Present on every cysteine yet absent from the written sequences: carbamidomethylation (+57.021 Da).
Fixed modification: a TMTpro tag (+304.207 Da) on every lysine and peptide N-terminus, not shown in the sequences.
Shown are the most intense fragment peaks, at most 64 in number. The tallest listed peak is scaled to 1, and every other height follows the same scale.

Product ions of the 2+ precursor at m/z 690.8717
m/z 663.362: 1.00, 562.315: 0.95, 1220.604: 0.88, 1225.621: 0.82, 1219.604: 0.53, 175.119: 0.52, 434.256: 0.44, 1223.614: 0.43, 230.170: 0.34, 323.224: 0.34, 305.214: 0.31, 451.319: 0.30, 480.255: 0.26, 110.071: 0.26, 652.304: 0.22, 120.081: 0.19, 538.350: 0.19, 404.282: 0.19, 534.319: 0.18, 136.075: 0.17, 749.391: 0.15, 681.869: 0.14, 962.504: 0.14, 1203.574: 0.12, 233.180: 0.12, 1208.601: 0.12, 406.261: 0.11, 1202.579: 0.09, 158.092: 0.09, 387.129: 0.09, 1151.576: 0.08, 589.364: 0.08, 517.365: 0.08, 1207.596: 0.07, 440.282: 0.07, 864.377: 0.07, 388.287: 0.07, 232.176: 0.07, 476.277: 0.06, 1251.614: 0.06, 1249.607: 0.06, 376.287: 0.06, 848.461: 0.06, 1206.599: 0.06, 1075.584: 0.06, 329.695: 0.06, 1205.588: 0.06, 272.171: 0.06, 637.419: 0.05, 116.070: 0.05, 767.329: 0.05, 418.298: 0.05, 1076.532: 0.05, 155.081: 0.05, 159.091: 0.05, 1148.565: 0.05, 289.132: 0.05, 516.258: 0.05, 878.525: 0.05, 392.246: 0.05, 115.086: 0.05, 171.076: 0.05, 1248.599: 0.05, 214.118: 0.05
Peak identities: [(175.119, "y1 +R"), (476.277, "b2 +GN"), (589.364, "b3 +L"), (749.391, "b4 +C"), (848.461, "b5 +V"), (962.504, "b6 +N"), (1075.584, "b7 +L"), (158.092, "y1-NH3"), (289.132, "y2-NH3"), (516.258, "y4-NH3"), (681.869, "precursor-H2O 2+"), (305.214, "whole tag")]
Putative peptide: GNLCVNLMR
Match probability: 0.90
Modified residues: only the fixed ones | Calculated mass: 1379.7338 Da | Error: -3.6 ppm | Intensity explained: 15% | Bonds covered: 7 of 8 | Source protein: Complement C1q subcomponent subunit B (C1QB, P02746) | Position in protein: 178-186 | Organism: Homo sapiens | Precursor neutral mass: 1379.729 Da | Residues whose order the peaks leave open: G1-N2

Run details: Species: Homo sapiens. Enzymatic digestion was performed using trypsin. Instrument = Orbitrap Exploris 480; fragmentation = HCD.